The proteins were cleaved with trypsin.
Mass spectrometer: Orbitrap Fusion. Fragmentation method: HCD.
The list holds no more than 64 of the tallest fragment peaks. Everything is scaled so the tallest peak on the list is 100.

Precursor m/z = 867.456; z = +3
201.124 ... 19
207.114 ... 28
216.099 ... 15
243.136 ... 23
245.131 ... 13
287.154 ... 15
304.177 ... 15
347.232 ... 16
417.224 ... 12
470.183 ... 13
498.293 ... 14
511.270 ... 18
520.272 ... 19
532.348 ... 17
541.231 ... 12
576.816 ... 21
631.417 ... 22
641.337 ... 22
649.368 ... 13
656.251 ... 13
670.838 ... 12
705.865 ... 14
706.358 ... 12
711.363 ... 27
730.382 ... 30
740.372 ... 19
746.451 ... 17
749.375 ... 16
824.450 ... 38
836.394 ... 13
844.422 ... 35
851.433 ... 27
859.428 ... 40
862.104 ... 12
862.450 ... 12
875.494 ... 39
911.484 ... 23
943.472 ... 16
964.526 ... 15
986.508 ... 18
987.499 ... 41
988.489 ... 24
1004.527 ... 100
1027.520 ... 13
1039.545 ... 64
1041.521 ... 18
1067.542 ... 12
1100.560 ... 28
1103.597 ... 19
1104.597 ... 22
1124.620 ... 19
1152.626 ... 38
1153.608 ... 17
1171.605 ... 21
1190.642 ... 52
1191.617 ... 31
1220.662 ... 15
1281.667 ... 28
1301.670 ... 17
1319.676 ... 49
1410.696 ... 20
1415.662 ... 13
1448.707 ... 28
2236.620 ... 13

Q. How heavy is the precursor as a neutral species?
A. That works out to 2599.346 Da: (m/z − 1.00728) × 3.

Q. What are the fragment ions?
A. internal-LS = 201.124, internal-SQ = 216.099, internal-LE = 243.136, internal-PF = 245.131, b2-NH3 = 287.154, b2 = 304.177, y3 = 347.232, b8-H2O²⁺ = 511.270, b8²⁺ = 520.272, y4 = 532.348, b9²⁺ = 576.816, y5 = 631.417, b10²⁺ = 641.337, b11²⁺ = 705.865, b5 = 711.363, b12-H2O²⁺ = 740.372, y6 = 746.451, b12²⁺ = 749.375, b6 = 824.450, y7 = 875.494, b7 = 911.484, y8-H2O = 986.508, y8-NH3 = 987.499, y8 = 1004.527, b8 = 1039.545, y18²⁺ = 1100.560, y9 = 1103.597, y9 iso1 = 1104.597, b9 = 1152.626, y10 = 1190.642, b10 = 1281.667, y11-H2O = 1301.670, y11 = 1319.676, b11 = 1410.696, y12 = 1448.707

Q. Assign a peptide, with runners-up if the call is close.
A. FRPFYLSQLEESVEEDVK[Carbamidomethyl]SLK
P(correct): 0.90
Not ruled out: none

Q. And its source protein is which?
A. Receptor-interacting serine/threonine-protein kinase 1 (RIPK1, Q13546), residues 285 to 305.

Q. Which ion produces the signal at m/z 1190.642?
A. You are looking at y10 at m/z 1190.642, which corresponds to the last 10 residues (SVEEDVKSLK), charge 1+.

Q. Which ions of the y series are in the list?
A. y3, y4, y5, y6, y7, y8, y9, y10, y11, y12 and y18.